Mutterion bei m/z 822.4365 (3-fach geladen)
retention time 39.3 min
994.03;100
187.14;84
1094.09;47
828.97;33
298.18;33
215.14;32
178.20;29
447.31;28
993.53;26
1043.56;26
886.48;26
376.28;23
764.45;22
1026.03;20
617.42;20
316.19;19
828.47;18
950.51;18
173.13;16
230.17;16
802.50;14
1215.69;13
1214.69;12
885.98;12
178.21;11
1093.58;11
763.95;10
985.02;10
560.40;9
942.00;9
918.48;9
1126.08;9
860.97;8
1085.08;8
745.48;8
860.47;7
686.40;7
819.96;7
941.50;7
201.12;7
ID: TITVRGTIEAC[+57.0215]ANAEIEIM[+15.9949]K[+229.1629] (toss-up)
Precursor neutral mass: 2464.288 Da
Assignments:
- y16-CH4SO++, 994.03
- a2, 187.14
- y18-CH4SO++, 1094.09
- b3-H2O, 298.18
- b2, 215.14
- y1, 376.28
- y16++, 1026.03
- b3, 316.19
- cleaved tag, 230.17
- y18++, 1126.08

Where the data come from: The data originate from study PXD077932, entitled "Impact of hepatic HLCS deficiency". The sample was sourced from Mus musculus. Proteolysis: trypsin. The peptide ions were fragmented by HCD; the mass spectrometer was Orbitrap Fusion Lumos.